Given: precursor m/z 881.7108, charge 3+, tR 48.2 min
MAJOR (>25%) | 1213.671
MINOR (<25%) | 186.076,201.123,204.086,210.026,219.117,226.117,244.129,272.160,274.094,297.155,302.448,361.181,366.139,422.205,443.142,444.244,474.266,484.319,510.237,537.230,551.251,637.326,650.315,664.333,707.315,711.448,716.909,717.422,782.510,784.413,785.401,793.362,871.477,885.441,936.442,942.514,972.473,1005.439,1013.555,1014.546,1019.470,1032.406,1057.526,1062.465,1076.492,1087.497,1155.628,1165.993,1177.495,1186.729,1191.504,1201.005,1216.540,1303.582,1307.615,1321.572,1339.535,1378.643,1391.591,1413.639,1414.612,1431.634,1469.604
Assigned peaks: {"422.21": "y3", "551.25": "y4", "664.33": "y5", "1019.47": "y8", "510.24": "y8^2", "1076.49": "y9", "1191.50": "y10", "244.13": "b2", "1032.41": "b9", "1339.54": "b12", "226.12": "b2-18", "297.16": "b3-18"}
Peptide: DKATFGC[+57.0215]HDGYSLDGPEEIEC[+71.0371]TK
Confidence in the match: uncertain

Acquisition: The origin of the sample is Homo sapiens. The sample: material: depleted plasma; treatment: adalimumab; clinical group: axial spondyloarthritis, non-responder. Proteolysis: trypsin. MS instrument: Q Exactive HF.